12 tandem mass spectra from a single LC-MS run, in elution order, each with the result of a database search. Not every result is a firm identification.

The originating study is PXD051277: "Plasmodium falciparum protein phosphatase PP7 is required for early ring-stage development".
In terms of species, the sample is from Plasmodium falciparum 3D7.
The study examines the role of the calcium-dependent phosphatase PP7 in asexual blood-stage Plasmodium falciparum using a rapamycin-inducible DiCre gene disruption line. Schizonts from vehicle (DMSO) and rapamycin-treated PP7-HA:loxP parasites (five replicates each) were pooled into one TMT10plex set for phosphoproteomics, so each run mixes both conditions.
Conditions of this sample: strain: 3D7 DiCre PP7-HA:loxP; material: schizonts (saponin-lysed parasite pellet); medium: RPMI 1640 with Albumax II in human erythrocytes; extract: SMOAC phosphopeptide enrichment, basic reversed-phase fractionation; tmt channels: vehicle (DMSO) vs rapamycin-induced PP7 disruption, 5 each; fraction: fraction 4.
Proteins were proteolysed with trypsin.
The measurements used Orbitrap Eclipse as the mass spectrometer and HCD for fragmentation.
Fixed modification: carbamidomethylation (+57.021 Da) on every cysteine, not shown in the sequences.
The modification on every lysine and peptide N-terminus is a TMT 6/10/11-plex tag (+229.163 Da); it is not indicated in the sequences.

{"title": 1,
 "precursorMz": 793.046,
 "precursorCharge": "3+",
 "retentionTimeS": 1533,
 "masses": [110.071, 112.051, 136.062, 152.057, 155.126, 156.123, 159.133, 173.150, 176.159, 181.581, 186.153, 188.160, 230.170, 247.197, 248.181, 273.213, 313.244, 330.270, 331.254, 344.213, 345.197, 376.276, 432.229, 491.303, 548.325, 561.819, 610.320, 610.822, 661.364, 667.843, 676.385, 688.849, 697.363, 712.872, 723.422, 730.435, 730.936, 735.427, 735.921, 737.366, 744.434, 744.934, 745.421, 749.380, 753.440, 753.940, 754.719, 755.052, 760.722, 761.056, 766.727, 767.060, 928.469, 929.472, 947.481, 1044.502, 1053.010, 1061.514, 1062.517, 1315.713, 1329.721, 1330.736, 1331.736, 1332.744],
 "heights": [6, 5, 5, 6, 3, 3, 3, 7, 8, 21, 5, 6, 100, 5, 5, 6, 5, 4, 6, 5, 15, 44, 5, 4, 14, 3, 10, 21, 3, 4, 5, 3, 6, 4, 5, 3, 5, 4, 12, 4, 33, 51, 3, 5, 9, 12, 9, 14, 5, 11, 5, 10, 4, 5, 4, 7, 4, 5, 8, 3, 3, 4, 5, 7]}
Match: DSSNKNDNSS[Phospho]NQGDK (prob. 0.55); else DSSNKNDNS[Phospho]SNQGDK (prob. 0.40)
Positional isomers that this scan does not fully resolve.
Protein's organism: Plasmodium falciparum
Fragment matches (first sequence):
  230.170 cleaved tag
  345.197 b1
  376.276 y1
  432.229 b2
  491.303 y2
  548.325 y3
  610.320 b7++
  676.385 y4

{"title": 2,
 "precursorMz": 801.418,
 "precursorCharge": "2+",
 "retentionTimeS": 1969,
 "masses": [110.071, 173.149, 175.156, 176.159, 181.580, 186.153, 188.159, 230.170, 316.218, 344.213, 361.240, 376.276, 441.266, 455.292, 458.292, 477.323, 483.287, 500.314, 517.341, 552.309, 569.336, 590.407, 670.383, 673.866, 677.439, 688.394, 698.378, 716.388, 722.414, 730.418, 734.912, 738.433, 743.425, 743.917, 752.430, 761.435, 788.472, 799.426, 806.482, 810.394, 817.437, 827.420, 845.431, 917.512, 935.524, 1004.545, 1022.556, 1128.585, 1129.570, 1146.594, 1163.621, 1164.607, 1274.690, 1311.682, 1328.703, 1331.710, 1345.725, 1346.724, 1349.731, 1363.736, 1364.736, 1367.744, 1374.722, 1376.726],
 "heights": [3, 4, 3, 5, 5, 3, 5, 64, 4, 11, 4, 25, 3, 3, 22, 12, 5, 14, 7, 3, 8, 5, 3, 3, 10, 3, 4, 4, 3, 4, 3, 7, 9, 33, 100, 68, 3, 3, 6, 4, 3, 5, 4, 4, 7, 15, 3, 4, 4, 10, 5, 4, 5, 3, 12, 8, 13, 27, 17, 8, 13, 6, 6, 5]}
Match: NRS[Phospho]EESLTK (prob. 0.95)
Calculated mass: 1600.8227 Da; Protein's organism: Plasmodium falciparum; Order taken from the database: none
Fragment matches:
  230.170 cleaved tag
  316.218 a1
  344.213 b1
  376.276 y1
  477.323 y2
  483.287 b2-NH3
  500.314 b2
  569.336 b3-H3PO4
  590.407 y3
  677.439 y4
  698.378 b4-H3PO4
  752.430 parent-H3PO4++
  788.472 y5-H2O
  806.482 y5
  827.420 b5-H3PO4
  917.512 y6-H2O
  935.524 y6
  1004.545 y7-H3PO4
  1128.585 b8-H3PO4

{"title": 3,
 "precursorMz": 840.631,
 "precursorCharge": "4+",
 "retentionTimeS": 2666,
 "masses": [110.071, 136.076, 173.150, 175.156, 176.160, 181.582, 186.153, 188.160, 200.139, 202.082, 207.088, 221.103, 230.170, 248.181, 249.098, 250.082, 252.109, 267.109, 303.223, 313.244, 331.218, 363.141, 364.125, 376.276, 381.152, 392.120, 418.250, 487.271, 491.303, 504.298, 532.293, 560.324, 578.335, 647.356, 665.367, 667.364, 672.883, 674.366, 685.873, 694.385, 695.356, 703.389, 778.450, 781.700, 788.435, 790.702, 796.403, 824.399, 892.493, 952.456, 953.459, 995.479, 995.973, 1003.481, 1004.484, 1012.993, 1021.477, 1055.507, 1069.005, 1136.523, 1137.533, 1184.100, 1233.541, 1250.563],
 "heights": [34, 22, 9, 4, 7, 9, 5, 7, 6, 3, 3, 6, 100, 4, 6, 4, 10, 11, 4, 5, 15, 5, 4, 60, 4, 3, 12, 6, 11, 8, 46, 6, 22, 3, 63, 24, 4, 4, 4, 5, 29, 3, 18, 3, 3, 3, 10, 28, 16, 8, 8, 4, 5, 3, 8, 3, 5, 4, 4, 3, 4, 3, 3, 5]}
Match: TSNYEQS[Phospho]NNTNS[Phospho]KDEHNISSDK (prob. 0.45); else TSNYEQS[Phospho]NNT[Phospho]NSKDEHNISSDK (prob. 0.35); else TSNYEQSNNT[Phospho]NS[Phospho]KDEHNISSDK (prob. 0.20)
Positional isomers that this scan does not fully resolve.
Protein's organism: Plasmodium falciparum
Fragment matches (first sequence):
  110.071 imm H
  136.076 imm Y
  202.082 int(SN)
  230.170 cleaved tag
  249.098 int(EH-H2O)
  252.109 int(HN)
  267.109 int(EH)
  303.223 a1
  331.218 b1
  363.141 int(EHN-H2O)
  376.276 y1
  381.152 int(EHN)
  418.250 b2
  491.303 y2
  504.298 a3
  532.293 b3
  560.324 y3-H2O
  578.335 y3
  647.356 y4-H2O
  665.367 y4
  667.364 a4
  695.356 b4
  778.450 y5
  796.403 a5
  824.399 b5
  892.493 y6
  952.456 b6
  953.459 b6 isotope
  1021.477 b7-H3PO4

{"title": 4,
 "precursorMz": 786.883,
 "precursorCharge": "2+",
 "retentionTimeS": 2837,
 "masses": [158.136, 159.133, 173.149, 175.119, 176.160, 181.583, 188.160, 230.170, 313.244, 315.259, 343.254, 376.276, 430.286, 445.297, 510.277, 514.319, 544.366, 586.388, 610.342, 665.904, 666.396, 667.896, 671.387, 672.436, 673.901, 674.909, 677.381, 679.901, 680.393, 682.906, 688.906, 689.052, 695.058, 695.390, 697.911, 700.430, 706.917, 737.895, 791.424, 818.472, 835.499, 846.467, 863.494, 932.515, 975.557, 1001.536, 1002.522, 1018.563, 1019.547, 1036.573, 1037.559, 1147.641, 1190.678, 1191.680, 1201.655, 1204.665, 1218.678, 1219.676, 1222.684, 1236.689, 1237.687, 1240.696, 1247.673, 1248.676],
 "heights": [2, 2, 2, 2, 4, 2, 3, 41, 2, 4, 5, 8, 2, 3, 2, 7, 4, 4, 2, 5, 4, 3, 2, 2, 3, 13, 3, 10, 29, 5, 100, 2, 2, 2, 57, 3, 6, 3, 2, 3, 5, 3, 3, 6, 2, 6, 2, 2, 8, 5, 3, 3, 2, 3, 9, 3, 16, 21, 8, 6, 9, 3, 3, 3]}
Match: LSRNYS[Phospho]S[Phospho]K (prob. 0.90)
Calculated mass: 1571.7516 Da; Protein's organism: Plasmodium falciparum; Order taken from the database: none
Fragment matches:
  230.170 cleaved tag
  315.259 a1
  343.254 b1
  376.276 y1
  430.286 b2
  445.297 y2-H3PO4
  586.388 b3
  672.436 a4
  700.430 b4
  737.895 parent-H3PO4++
  835.499 a5
  846.467 b5-NH3
  863.494 b5
  932.515 b6-H3PO4

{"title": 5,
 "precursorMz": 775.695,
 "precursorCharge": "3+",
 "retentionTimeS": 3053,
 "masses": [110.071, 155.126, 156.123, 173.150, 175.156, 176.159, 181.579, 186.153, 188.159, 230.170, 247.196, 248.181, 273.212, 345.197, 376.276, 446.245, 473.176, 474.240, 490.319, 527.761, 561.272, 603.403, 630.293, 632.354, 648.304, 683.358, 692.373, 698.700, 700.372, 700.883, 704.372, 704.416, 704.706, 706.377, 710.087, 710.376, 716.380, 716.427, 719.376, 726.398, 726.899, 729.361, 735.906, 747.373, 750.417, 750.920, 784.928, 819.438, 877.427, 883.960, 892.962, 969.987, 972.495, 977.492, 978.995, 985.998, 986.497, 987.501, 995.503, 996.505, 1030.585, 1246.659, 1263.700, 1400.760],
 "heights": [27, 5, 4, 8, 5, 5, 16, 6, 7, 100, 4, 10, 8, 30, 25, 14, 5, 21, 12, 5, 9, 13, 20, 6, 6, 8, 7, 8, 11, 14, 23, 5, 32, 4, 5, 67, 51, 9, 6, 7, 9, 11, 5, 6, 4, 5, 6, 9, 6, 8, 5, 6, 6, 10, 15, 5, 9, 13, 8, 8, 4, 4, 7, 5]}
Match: DESS[Phospho]VHS[Phospho]FNSSRLNK (prob. 0.80); else DESS[Phospho]VHSFNSS[Phospho]RLNK (prob. 0.10); else DESS[Phospho]VHSFNS[Phospho]SRLNK (prob. 0.05)
Positional isomers that this scan does not fully resolve.
Protein's organism: Plasmodium falciparum
Fragment matches (first sequence):
  110.071 imm H
  230.170 cleaved tag
  345.197 b1
  376.276 y1
  446.245 a2
  474.240 b2
  490.319 y2
  561.272 b3
  603.403 y3
  630.293 b4-H3PO4
  632.354 y9-H3PO4++
  700.883 y10-H3PO4++
  729.361 b5-H3PO4
  750.417 y11-H3PO4++
  750.920 y11-H3PO4++ isotope
  877.427 y13-H3PO4++
  1030.585 y7-NH3
  1263.700 y9-H3PO4
  1400.760 y10-H3PO4

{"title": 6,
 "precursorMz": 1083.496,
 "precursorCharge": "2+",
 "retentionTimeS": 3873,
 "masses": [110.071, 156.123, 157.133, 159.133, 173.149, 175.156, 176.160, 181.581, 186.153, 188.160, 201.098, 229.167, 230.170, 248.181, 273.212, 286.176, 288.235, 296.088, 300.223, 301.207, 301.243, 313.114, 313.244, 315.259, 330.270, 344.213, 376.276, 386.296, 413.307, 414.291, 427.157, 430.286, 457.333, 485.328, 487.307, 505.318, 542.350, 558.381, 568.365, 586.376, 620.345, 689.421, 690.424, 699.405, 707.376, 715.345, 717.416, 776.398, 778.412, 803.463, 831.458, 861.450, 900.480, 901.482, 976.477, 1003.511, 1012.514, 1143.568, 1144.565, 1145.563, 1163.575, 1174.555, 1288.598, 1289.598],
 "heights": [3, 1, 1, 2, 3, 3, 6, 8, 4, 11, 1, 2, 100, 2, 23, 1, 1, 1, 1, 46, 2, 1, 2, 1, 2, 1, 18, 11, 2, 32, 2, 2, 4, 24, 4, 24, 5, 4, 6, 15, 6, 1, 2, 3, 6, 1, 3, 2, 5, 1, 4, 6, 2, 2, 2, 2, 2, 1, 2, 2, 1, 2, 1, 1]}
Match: ALATMNS[Phospho]QDM[Oxidation]ASDEK (prob. 0.99)
Calculated mass: 2164.9787 Da; Protein's organism: Plasmodium falciparum; Order taken from the database: S7-M10
Fragment matches:
  230.170 cleaved tag
  273.212 a1
  286.176 int(LAT)
  301.207 b1
  376.276 y1
  386.296 a2
  414.291 b2
  457.333 a3
  485.328 b3
  487.307 y2-H2O
  505.318 y2
  558.381 a4
  568.365 b4-H2O
  586.376 b4
  620.345 y3
  689.421 a5
  699.405 b5-H2O
  707.376 y4
  717.416 b5
  778.412 y5
  803.463 a6
  831.458 b6
  861.450 y6-CH4SO
  900.480 b7-H3PO4
  901.482 b7-H3PO4 isotope
  976.477 y7-CH4SO
  1143.568 b9-H3PO4

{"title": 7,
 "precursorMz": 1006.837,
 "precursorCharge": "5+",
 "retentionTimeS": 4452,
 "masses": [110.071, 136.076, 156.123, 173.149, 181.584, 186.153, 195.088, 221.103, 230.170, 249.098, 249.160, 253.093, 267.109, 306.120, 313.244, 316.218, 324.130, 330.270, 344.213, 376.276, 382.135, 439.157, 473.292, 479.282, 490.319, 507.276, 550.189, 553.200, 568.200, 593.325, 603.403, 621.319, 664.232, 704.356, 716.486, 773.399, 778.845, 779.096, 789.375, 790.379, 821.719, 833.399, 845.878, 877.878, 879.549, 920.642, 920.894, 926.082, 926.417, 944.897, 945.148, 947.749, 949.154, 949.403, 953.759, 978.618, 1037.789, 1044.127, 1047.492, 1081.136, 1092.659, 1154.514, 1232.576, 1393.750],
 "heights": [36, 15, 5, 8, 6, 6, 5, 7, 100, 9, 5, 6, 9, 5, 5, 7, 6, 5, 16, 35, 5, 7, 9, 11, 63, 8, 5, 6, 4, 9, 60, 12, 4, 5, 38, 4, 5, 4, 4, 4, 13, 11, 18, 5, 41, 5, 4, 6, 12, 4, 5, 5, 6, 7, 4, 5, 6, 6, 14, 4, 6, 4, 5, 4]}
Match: NYNM[Oxidation]EVDRNEEDNKGEDES[Phospho]DT[Phospho]HDEHGEDNVYLLNK (prob. 0.90)
Calculated mass: 5029.1479 Da; Protein's organism: Plasmodium falciparum; Order taken from the database: M4-D12, N13-H25, G26-D28
Fragment matches:
  110.071 imm H
  136.076 imm Y
  195.088 int(HG)
  230.170 cleaved tag
  249.098 int(EH-H2O)
  253.093 int(HD)
  267.109 int(EH)
  306.120 int(EHG-H2O)
  316.218 a1
  324.130 int(EHG)
  344.213 b1
  376.276 y1
  382.135 int(HDE)
  439.157 int(DEHG)
  473.292 y2-NH3
  479.282 a2
  490.319 y2
  507.276 b2
  593.325 a3
  603.403 y3
  621.319 b3
  704.356 b4-CH4SO
  716.486 y4
  833.399 b5-CH4SO
  877.878 b12++
  879.549 y5
  978.618 y6
  1047.492 b7-CH4SO
  1092.659 y7
  1393.750 y10

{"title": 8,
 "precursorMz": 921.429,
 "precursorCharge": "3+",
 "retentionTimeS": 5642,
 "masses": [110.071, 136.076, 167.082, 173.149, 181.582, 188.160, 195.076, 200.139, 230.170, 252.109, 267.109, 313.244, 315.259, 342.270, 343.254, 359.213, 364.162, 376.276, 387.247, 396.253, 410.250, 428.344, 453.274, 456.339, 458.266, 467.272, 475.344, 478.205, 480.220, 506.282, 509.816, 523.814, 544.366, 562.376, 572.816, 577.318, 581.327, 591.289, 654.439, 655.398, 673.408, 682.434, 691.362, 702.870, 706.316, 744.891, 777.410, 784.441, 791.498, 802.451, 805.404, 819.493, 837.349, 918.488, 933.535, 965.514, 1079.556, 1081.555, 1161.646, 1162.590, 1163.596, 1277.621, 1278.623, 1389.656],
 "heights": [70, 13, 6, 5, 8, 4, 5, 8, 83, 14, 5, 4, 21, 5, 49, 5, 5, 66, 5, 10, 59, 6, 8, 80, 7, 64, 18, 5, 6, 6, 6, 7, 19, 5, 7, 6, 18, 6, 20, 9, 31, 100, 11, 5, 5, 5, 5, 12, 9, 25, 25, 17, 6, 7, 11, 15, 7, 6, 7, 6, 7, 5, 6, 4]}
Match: ILPEHNIDQDT[Phospho]NYEES[Phospho]VK (prob. 0.99)
Calculated mass: 2761.2655 Da; Protein's organism: Plasmodium falciparum; Order taken from the database: P3-E4, Q9-D10, T11-S16
Fragment matches:
  110.071 imm H
  136.076 imm Y
  230.170 cleaved tag
  252.109 int(HN)
  267.109 int(EH)
  315.259 a1
  343.254 b1
  364.162 int(PEH)
  376.276 y1
  410.250 b5++
  428.344 a2
  456.339 b2
  458.266 b6-H2O++
  467.272 b6++
  475.344 y2
  478.205 int(PEHN)
  480.220 int(HNID)
  523.814 b7++
  544.366 y3-H3PO4
  572.816 b8-NH3++
  581.327 b8++
  591.289 int(PEHNI)
  654.439 a4
  673.408 y4-H3PO4
  682.434 b4
  702.870 b10++
  706.316 int(PEHNID)
  791.498 a5
  802.451 y5-H3PO4
  819.493 b5
  933.535 b6
  965.514 y6-H3PO4
  1079.556 y7-H3PO4
  1161.646 b8

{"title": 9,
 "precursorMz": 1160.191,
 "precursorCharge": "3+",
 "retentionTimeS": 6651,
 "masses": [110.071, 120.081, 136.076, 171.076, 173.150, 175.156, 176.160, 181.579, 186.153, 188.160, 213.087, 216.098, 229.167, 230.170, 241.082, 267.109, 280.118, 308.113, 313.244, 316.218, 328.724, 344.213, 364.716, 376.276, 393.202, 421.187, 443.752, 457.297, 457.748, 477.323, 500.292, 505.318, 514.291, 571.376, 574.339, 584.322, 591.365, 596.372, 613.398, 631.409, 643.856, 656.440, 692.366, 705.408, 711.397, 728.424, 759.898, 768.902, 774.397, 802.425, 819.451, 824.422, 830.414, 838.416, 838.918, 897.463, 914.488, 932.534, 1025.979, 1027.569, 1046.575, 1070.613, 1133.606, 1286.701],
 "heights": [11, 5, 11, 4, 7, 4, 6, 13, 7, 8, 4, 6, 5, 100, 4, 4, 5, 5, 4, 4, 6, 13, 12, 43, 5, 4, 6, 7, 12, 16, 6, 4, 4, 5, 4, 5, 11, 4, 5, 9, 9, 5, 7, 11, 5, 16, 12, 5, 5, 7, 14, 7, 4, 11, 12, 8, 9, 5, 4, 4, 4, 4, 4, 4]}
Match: NLRNGELASFSY[Phospho]EMENT[Phospho]SNINNNTK (prob. 0.25); else NLRNGELASFS[Phospho]Y[Phospho]EMENTSNINNNTK (prob. 0.20); else NLRNGELAS[Phospho]FSY[Phospho]EMENTSNINNNTK (prob. 0.10); else NLRNGELAS[Phospho]FS[Phospho]YEMENTSNINNNTK (prob. 0.10)
Positional isomers that this scan does not fully resolve.
Fragment matches (first sequence):
  120.081 imm F
  136.076 imm Y
  230.170 cleaved tag
  316.218 a1
  344.213 b1
  376.276 y1
  457.297 b2
  477.323 y2
  574.339 y3-NH3
  584.322 b9-NH3++
  591.365 y3
  596.372 b3-NH3
  613.398 b3
  705.408 y4
  802.425 y5-NH3
  819.451 y5
  932.534 y6
  1046.575 y7
  1133.606 y8

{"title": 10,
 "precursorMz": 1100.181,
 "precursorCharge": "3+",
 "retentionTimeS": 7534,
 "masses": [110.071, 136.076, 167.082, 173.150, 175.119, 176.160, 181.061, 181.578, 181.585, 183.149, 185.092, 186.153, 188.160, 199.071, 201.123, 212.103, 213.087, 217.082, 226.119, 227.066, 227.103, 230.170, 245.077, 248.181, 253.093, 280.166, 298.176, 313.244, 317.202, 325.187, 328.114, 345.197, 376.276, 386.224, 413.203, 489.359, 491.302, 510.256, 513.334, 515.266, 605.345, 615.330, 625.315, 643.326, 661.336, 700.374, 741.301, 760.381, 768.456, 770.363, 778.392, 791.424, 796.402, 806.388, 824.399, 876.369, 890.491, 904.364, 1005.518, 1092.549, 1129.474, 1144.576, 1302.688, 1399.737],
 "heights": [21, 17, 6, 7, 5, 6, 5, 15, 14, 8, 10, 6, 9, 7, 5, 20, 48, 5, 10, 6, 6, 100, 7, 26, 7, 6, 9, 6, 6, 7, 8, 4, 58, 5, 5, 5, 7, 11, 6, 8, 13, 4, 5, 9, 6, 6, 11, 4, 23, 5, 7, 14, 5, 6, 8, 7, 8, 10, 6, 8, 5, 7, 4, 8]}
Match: SS[Phospho]EQYPQPNLSDEDPPISDVWNDK (prob. 0.95)
Calculated mass: 3297.5120 Da; Protein's organism: Plasmodium falciparum; Order taken from the database: S2-Q4, P6-Q7, P8-D14, P16-I17
Fragment matches:
  136.076 imm Y
  230.170 cleaved tag
  280.166 int(PIS-H2O)
  298.176 int(PIS)
  317.202 b1
  325.187 int(PNL)
  376.276 y1
  386.224 b2-H3PO4
  413.203 int(PISD)
  491.302 y2
  510.256 int(PPISD)
  515.266 b3-H3PO4
  605.345 y3
  643.326 b4-H3PO4
  700.374 y10++
  741.301 b4
  791.424 y4
  806.388 b5-H3PO4
  876.369 a5
  890.491 y5
  904.364 b5
  1005.518 y6
  1092.549 y7
  1129.474 b7
  1302.688 y9
  1399.737 y10

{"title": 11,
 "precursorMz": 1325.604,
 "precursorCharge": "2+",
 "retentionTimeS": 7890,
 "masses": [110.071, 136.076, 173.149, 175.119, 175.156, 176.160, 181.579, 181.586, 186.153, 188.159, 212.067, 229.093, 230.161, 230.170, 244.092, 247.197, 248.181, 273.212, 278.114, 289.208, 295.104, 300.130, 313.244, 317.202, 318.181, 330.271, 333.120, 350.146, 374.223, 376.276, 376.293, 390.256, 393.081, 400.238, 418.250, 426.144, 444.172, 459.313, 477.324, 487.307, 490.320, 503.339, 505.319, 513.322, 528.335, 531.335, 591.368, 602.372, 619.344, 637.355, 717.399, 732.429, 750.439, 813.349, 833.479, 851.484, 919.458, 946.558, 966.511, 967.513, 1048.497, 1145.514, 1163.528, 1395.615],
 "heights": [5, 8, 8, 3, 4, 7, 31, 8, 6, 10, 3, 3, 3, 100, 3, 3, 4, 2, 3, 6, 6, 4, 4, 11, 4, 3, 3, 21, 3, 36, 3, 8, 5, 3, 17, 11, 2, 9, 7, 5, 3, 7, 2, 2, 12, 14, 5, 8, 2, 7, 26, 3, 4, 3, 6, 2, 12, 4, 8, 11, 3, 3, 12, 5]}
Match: STLADSDEDYS[Phospho]IIT[Phospho]LCTK (prob. 0.85); else STLADSDEDY[Phospho]SIIT[Phospho]LCTK (prob. 0.05); else STLADSDEDY[Phospho]S[Phospho]IITLCTK (prob. 0.05)
Positional isomers that this scan does not fully resolve.
Calculated mass: 2649.1939 Da; Protein's organism: Plasmodium falciparum; Order taken from the database: S6-D7, Y10-T14
Fragment matches (first sequence):
  136.076 imm Y
  230.170 cleaved tag
  289.208 a1
  295.104 int(IT[Phospho])
  317.202 b1
  376.276 y1
  390.256 a2
  400.238 b2-H2O
  418.250 b2
  459.313 y2-H2O
  477.324 y2
  503.339 a3
  513.322 b3-H2O
  531.335 b3
  602.372 b4
  619.344 y3-H2O
  637.355 y3
  717.399 b5
  732.429 y4-H2O
  750.439 y4
  833.479 y5-H3PO4
  919.458 b7
  946.558 y6-H3PO4
  1048.497 b8
  1145.514 b9-H2O
  1163.528 b9
  1395.615 b11-H3PO4

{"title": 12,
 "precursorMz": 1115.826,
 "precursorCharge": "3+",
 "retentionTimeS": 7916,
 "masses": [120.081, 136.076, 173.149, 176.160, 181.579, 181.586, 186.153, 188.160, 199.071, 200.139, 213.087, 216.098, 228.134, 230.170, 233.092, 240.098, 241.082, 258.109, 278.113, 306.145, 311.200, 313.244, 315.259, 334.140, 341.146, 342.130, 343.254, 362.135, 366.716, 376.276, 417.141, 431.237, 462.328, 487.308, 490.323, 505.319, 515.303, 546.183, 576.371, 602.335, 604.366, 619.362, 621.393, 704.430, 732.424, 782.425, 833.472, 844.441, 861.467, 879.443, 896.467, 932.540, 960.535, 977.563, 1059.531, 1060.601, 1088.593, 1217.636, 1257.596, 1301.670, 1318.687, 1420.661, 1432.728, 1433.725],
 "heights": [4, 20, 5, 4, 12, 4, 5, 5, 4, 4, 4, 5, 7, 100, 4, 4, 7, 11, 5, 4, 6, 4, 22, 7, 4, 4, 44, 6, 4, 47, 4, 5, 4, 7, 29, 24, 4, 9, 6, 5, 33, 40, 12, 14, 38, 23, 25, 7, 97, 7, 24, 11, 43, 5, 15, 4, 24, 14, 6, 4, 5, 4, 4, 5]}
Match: IFNQEVQETNIS[Phospho]DYS[Phospho]EYNYNEK (prob. 0.90); else IFNQEVQETNISDY[Phospho]S[Phospho]EYNYNEK (prob. 0.05)
Positional isomers that this scan does not fully resolve.
Calculated mass: 3344.4569 Da; Protein's organism: Plasmodium falciparum; Order taken from the database: I11-E16
Fragment matches (first sequence):
  120.081 imm F
  136.076 imm Y
  200.139 int(VQ-CO)
  216.098 int(TN)
  228.134 int(VQ)
  230.170 cleaved tag
  240.098 int(QE-H2O)
  258.109 int(QE)
  278.113 int(YN)
  315.259 a1
  343.254 b1
  376.276 y1
  462.328 a2
  487.308 y2-H2O
  490.323 b2
  505.319 y2
  576.371 a3
  602.335 y3-NH3
  604.366 b3
  619.362 y3
  704.430 a4
  732.424 b4
  782.425 y4
  833.472 a5
  844.441 b5-NH3
  861.467 b5
  879.443 y5-NH3
  896.467 y5
  932.540 a6
  960.535 b6
  1059.531 y6
  1060.601 a7
  1088.593 b7
  1217.636 b8
  1257.596 y8-H3PO4
  1318.687 b9
  1420.661 y9-H3PO4
  1432.728 b10
  1433.725 b10 isotope